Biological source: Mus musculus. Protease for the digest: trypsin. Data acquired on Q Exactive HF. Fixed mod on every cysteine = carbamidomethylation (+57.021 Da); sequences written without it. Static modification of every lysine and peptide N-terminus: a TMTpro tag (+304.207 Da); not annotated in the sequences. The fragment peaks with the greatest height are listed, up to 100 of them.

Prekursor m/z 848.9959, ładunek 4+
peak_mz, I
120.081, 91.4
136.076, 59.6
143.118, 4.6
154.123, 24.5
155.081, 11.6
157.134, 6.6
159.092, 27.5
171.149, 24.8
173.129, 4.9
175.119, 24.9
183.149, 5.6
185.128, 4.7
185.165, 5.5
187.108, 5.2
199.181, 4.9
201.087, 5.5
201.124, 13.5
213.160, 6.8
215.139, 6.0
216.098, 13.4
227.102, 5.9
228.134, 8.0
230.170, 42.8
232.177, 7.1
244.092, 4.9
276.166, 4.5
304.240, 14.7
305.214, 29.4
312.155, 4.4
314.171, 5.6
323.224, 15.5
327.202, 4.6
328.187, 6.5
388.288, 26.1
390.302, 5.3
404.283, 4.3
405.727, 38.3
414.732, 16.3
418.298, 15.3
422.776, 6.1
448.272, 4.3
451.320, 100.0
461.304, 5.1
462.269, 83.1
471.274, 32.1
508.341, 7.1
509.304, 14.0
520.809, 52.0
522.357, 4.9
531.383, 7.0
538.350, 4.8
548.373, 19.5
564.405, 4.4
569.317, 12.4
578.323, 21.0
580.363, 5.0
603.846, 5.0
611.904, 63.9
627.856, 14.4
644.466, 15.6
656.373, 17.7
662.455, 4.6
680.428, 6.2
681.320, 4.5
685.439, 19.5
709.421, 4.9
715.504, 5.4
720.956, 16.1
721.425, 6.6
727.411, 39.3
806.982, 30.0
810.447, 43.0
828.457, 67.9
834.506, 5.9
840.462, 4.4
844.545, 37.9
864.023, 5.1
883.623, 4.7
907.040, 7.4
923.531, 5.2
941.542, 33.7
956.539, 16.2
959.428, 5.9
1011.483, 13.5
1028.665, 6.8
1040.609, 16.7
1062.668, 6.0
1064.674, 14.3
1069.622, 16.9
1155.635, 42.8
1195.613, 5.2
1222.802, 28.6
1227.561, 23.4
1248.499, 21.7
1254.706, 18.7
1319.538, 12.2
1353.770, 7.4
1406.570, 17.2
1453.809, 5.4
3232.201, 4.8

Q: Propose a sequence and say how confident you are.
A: GFFATLVDVVVQSLGDAFPELKK
Assignment confidence: 0.99

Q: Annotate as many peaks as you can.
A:
* 451.320 = y1+
* 883.623 = y2+
* 1222.802 = y5+
* 611.904 = y5++
* 685.439 = y6++
* 720.956 = y7++
* 806.982 = y9++
* 907.040 = y11++
* 509.304 = b2+
* 656.373 = b3+
* 727.411 = b4+
* 828.457 = b5+
* 941.542 = b6+
* 1040.609 = b7+
* 1155.635 = b8+
* 1254.706 = b9+
* 1353.770 = b10+
* 810.447 = b5-H2O+
* 923.531 = b6-H2O+
* 244.092 = int(GDA)
* 314.171 = int(VDV)
* 327.202 = int(VVQ)
* 328.187 = int(LVD)
* 120.081 = immonium F
* 305.214 = intact tag
Likely also present: LLIAELAISACEFMFEETR [z=3] - y1+ 175.119, y2+ 276.166, b2+ 531.383, b3+ 644.466, y5+ 681.320, b4+ 715.504, b5+ 844.545, y7+ 959.428, b7+ 1028.665, y9+ 1248.499, y10+ 1319.538, y11+ 1406.570